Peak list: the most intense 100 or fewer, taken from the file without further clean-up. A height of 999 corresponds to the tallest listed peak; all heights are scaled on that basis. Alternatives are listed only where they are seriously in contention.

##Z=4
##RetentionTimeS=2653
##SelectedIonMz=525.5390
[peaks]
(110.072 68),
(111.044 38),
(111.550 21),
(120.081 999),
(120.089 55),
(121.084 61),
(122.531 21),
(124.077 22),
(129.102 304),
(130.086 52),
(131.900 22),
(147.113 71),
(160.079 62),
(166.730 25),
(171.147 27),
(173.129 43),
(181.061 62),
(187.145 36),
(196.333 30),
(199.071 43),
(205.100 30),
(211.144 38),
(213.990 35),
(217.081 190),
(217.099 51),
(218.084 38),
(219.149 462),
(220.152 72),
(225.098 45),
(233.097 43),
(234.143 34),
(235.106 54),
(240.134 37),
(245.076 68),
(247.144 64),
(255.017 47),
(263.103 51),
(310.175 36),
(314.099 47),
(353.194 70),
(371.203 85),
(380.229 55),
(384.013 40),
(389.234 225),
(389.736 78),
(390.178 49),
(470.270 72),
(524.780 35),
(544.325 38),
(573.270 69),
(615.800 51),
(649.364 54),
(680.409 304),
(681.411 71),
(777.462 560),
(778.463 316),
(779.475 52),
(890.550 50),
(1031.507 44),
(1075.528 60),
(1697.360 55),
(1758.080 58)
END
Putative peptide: VFDESLNFQKIPPLVHSK isolated at M+1 90%
Formula: C98H152N24O27
Share of listed intensity explained: 78%
Backbone bonds with an ion: 8 of 17
Source protein: Cep170-like protein (CEP170P1, Q96L14)
Protein positions: 67-84
Taxon: Homo sapiens
Stretches of unproven order: V1-F2, D3-K10, P13-L14
Peak labels:
m/z 120.081: imm F
m/z 777.462: y7
m/z 219.149: a2
m/z 778.463: y7 isotope
m/z 680.409: y6
m/z 129.102: y1-H2O
m/z 389.234: y7++
m/z 217.081: internal ES
m/z 371.203: y3
m/z 389.736: y7++ isotope
m/z 220.152: a2 isotope
m/z 470.270: y4
m/z 147.113: y1
m/z 681.411: y6 isotope
m/z 353.194: y3-H2O
m/z 110.072: imm H
m/z 245.076: internal DE
m/z 247.144: b2
m/z 121.084: imm F isotope
m/z 380.229: y7-H2O++
m/z 235.106: internal FD-CO
m/z 130.086: y1-NH3
m/z 263.103: internal FD
m/z 890.550: y8
m/z 390.178: internal NFQ
m/z 225.098: internal HS
m/z 199.071: internal ES-H2O
m/z 211.144: internal IP
m/z 544.325: internal PPLVH
m/z 218.084: internal ES isotope
m/z 234.143: y2

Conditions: The analysed material came from Homo sapiens. The enzyme used for digestion was trypsin. The technique used to fragment the peptides was HCD.